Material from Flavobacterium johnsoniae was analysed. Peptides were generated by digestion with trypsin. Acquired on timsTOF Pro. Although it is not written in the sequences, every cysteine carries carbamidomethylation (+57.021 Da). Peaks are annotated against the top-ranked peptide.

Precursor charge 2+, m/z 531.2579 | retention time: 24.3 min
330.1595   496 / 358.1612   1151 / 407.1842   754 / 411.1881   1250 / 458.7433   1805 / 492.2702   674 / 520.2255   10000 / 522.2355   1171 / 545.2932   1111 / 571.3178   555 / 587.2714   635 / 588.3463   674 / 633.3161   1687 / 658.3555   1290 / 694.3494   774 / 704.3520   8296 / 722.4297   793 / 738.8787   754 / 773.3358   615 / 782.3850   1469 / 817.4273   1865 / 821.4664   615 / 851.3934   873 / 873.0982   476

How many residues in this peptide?
The peptide is 9 residues long.

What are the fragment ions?
y4 = 520.2255, y6 = 704.3520, y7 = 817.4273, y5 = 633.3161, b4-H2O = 411.1881, b3 = 358.1612, b7 = 773.3358, a3 = 330.1595

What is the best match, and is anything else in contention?
EDIAIACNR - confident, 99%

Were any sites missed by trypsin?
It has none.

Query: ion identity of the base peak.
m/z 520.2255: y4, the last 4 residues (ACNR), charge 1+.

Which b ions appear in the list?
b3 and b7.